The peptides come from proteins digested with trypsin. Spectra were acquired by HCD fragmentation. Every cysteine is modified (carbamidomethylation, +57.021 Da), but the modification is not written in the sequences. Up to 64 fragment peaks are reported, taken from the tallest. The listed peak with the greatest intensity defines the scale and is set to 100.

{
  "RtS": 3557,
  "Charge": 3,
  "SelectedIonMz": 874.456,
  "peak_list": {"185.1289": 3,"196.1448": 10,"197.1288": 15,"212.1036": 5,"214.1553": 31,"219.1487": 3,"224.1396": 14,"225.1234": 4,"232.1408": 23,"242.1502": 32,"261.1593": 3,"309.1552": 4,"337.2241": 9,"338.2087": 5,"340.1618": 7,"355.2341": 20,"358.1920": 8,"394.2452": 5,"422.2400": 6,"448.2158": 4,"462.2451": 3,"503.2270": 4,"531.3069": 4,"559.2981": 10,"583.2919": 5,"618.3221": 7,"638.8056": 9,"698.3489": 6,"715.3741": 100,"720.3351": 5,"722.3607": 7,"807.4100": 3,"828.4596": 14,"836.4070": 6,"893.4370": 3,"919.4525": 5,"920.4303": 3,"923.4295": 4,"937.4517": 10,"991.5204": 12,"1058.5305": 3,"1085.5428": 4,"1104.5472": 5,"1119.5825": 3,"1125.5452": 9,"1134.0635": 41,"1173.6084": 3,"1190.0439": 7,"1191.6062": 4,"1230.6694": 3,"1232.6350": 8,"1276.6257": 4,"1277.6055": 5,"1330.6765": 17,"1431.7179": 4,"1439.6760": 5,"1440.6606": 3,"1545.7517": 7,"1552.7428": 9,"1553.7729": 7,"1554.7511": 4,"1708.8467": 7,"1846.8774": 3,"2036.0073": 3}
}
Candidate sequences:
- QLIPPNLHYNTPNQYIPGLTDGR	99%
PTMs: none | Formula: C118H181N33O35 | Measured neutral mass: 2620.346 Da
Fragment assignments: 232.1408 [y(2)], 448.2158 [y(4)], 618.3221 [y(6)], 715.3741 [y(7)], 358.1920 [y(7)++], 828.4596 [y(8)], 991.5204 [y(9)], 1119.5825 [y(10)], 1330.6765 [y(12)], 1431.7179 [y(13)], 1708.8467 [y(15)], 1085.5428 [y(19)++], 1134.0635 [y(20)++], 242.1502 [b(2)], 355.2341 [b(3)], 698.3489 [y(7)-NH3], 1125.5452 [y(20)-NH3++], 224.1396 [b(2)-H2O], 225.1234 [b(2)-NH3], 337.2241 [b(3)-H2O], 338.2087 [b(3)-NH3], 1173.6084 [b(10)-NH3], 807.4100 [b(14)-NH3++], 214.1553 [a(2)], 212.1036 [internal PN], 309.1552 [internal PPN], 340.1618 [internal PNQ], 422.2400 [internal IPPN], 462.2451 [internal PNLH], 503.2270 [internal PNQY], 559.2981 [internal PPNLH], 722.3607 [internal PPNLHY]